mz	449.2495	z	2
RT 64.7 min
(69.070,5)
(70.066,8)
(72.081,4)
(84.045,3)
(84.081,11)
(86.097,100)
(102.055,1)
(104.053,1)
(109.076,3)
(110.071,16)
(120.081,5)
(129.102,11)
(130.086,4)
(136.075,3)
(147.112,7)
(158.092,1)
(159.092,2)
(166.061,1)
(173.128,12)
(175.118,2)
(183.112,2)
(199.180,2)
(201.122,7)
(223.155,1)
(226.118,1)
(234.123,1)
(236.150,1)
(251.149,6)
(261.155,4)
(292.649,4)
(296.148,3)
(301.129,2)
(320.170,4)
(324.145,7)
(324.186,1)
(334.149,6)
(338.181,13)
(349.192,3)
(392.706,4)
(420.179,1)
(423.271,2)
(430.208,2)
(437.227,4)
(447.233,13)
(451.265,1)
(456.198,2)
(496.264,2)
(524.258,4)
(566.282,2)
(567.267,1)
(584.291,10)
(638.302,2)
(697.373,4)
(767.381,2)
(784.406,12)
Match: ISLHWNK
Estimated confidence: 0.99
Mass error: -2.7 ppm | Matched intensity: 83% | Measured neutral mass: 896.484 Da
Assigned peaks:
(69.070,5) (n/a)
(70.066,8) (n/a)
(72.081,4) (n/a)
(84.045,3) (n/a)
(84.081,11) (immonium K-NH3)
(86.097,100) (immonium L/I)
(102.055,1) (n/a)
(104.053,1) (n/a)
(109.076,3) (n/a)
(110.071,16) (immonium H)
(120.081,5) (n/a)
(129.102,11) (y1-H2O)
(130.086,4) (y1-NH3)
(136.075,3) (n/a)
(147.112,7) (y1)
(158.092,1) (n/a)
(159.092,2) (immonium W)
(166.061,1) (n/a)
(173.128,12) (a2)
(175.118,2) (n/a)
(183.112,2) (b2-H2O)
(199.180,2) (n/a)
(201.122,7) (b2)
(223.155,1) (LH-CO internal)
(226.118,1) (n/a)
(234.123,1) (n/a)
(236.150,1) (n/a)
(251.149,6) (LH internal)
(261.155,4) (y2)
(292.649,4) (y4++)
(296.148,3) (HW-CO internal)
(301.129,2) (WN internal)
(320.170,4) (SLH-H2O internal)
(324.145,7) (HW internal)
(324.186,1) (n/a)
(334.149,6) (n/a)
(338.181,13) (SLH internal)
(349.192,3) (y5++)
(392.706,4) (y6++)
(420.179,1) (n/a)
(423.271,2) (a4)
(430.208,2) (y3-NH3)
(437.227,4) (LHW internal)
(447.233,13) (y3)
(451.265,1) (b4)
(456.198,2) (n/a)
(496.264,2) (n/a)
(524.258,4) (SLHW internal)
(566.282,2) (y4-H2O)
(567.267,1) (y4-NH3)
(584.291,10) (y4)
(638.302,2) (n/a)
(697.373,4) (y5)
(767.381,2) (y6-NH3)
(784.406,12) (y6)

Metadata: Enzyme used for proteolysis: trypsin. Run on Q Exactive Plus.